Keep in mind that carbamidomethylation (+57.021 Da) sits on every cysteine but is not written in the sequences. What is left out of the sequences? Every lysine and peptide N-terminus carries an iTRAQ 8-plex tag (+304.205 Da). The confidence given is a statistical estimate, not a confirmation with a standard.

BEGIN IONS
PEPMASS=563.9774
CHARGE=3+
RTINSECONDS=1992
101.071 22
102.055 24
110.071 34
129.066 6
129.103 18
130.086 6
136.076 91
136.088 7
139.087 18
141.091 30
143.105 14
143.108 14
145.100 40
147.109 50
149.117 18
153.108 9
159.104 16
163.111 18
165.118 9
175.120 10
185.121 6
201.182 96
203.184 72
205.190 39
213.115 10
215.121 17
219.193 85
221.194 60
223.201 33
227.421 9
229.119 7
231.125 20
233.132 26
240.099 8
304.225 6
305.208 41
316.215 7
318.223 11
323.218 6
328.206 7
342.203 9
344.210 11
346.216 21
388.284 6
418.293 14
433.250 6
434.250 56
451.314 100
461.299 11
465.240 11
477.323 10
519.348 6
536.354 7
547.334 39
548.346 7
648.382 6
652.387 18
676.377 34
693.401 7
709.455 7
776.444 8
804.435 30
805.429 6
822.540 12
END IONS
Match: EIEQYASNK
Match probability: 98%
Modified residues: only the fixed ones | Monoisotopic mass: 1688.9195 Da | Precursor error: -5.4 ppm | Explained intensity: 32% | Bonds covered: 6 of 8 | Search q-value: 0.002 | Measured neutral mass: 1688.910 Da | Stretches of unproven order: Y5-A6, S7-N8
Fragment annotation:
* 101.071 = Q immonium
* 102.055 = E immonium
* 136.076 = Y immonium
* 305.208 = whole tag
* 434.250 = b1
* 451.314 = y1
* 547.334 = b2
* 648.382 = a3
* 652.387 = y3
* 676.377 = b3
* 804.435 = b4

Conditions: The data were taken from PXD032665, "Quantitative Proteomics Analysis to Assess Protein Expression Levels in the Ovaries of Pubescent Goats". Source species: Capra hircus. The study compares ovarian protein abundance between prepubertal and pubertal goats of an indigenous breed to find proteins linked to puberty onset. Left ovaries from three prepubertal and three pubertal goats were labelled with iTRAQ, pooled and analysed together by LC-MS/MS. The protein sample was treated with trypsin for digestion. The instrument in this experiment was Q Exactive HF.